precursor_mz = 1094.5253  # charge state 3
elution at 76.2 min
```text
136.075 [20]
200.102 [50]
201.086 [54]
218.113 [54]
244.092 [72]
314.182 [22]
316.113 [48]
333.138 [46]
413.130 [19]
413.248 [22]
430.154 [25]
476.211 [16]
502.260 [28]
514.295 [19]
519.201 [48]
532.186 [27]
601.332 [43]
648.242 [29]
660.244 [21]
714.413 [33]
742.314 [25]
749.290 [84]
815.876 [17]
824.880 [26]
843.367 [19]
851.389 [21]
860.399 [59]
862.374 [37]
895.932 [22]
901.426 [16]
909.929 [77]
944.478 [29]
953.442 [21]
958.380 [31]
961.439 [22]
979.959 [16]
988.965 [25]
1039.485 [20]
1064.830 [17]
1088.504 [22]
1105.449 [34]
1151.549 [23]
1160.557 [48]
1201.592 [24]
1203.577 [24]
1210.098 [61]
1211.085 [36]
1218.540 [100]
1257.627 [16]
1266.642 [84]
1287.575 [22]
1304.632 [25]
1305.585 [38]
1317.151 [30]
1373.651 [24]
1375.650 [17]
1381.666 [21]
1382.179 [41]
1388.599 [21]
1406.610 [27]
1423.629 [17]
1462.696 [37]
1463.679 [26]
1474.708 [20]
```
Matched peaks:
mz,ion
218.113,y2 +QA
333.138,y3 +D
519.201,y5 +GE
648.242,y6 +E
749.290,y7 +T
862.374,y8 +I
961.439,y9 +V
1203.577,y10 +K[GG]
1304.632,y11 +T
1375.650,y12 +A
1462.696,y13 +S
1382.179,b23++
200.102,y2-H2O
201.086,y2-NH3
316.113,y3-NH3
1211.085,y21-NH3++
901.426,b15-H2O++
1373.651,b23-NH3++
1088.504,p-H2O+++
413.248,internal K[GG]AV
430.154,internal GEDQ
502.260,internal STK[GG]A
514.295,internal TK[GG]AV
136.075,Imm-Y
Proposed peptide: SPYEEHTDFLSTK[GG]AVSATK[GG]VITEGEDQA
ID confidence: very low, 35%
Precursor neutral mass: 3280.554 Da

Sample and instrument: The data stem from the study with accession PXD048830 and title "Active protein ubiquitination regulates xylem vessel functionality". Sample source (organism): Arabidopsis thaliana. Conditions of this sample: material: seedling; treatment: dexamethasone (DEX); dose: 10 uM; time: 6 h; medium: Murashige and Skoog medium; extract: ubiquitin remnant (K-ε-GG) peptide immunoprecipitation. Protein digestion was performed with trypsin. Instrument used: Q Exactive Plus. Fragmentation used: HCD.